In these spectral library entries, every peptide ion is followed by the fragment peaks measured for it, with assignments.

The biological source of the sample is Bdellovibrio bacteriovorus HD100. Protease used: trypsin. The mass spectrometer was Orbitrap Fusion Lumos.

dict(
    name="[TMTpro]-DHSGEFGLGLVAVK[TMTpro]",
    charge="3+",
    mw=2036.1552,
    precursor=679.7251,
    ions=[(226.825, 111), (228.133, 20, "int(GLG)"), (230.170, 24), (232.176, 16), (233.180, 27), (244.092, 13), (265.156, 18), (270.180, 19, "int(GLV)"), (276.100, 28), (279.154, 36, "b2++"), (305.214, 45, "tag ion"), (313.665, 24, "b3-H2O++"), (322.669, 49, "b3++"), (342.174, 82, "b4-H2O++"), (351.179, 105, "b4++"), (352.716, 28), (388.288, 22), (401.704, 214), (415.701, 489, "b5++"), (420.240, 86, "b1"), (451.319, 467, "y1"), (475.238, 147), (489.235, 222, "b6++"), (508.740, 139, "b7-H2O++"), (511.266, 93), (517.746, 1000, "b7++"), (550.387, 363, "y2"), (557.300, 111, "b2"), (560.290, 159), (574.287, 198, "b8++"), (602.798, 751, "b9++"), (604.362, 86), (621.424, 490, "y3"), (643.313, 79), (659.342, 84, "b10++"), (659.843, 91, "b10++ 13C"), (675.398, 217), (701.352, 22, "b4"), (704.426, 21), (708.874, 14, "b11++"), (718.379, 12), (720.493, 236, "y4"), (745.297, 12), (790.380, 111), (802.400, 33, "a5"), (806.447, 13), (812.385, 13, "b5-H2O"), (830.395, 93, "b5"), (833.578, 28, "y5"), (843.815, 11), (890.599, 77, "y6"), (901.415, 20), (918.440, 98), (947.513, 25), (948.512, 25), (950.485, 51), (977.461, 27, "b6"), (1016.471, 12, "b7-H2O"), (1017.502, 39), (1021.533, 25), (1034.488, 48, "b7"), (1060.705, 14, "y8"), (1088.552, 12), (1120.582, 24), (1147.569, 15, "b8"), (1204.590, 49, "b9")]
)
Confidence: secure

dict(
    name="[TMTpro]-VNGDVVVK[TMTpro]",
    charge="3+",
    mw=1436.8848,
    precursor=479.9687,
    ions=[(226.812, 29), (226.828, 48), (230.170, 21), (233.180, 14), (259.666, 12), (275.697, 25, "y2++"), (287.098, 15, "int(NGD)"), (288.177, 15), (301.057, 18), (305.214, 57, "tag ion"), (314.175, 16), (322.686, 11), (336.684, 13), (345.691, 21), (357.068, 21), (376.287, 19, "a1"), (388.287, 18), (404.283, 159, "b1"), (421.309, 11), (450.318, 20), (451.319, 586, "y1"), (518.324, 62, "b2"), (519.312, 12), (549.384, 21), (550.388, 510, "y2"), (575.346, 60, "b3"), (618.389, 18), (647.367, 59), (649.456, 111, "y3"), (673.347, 25, "b4-NH3"), (689.371, 29), (690.373, 1000, "b4"), (732.455, 13), (761.447, 52, "a5"), (772.416, 13, "b5-NH3"), (788.440, 15), (789.441, 367, "b5"), (888.509, 59, "b6")]
)
Confidence: secure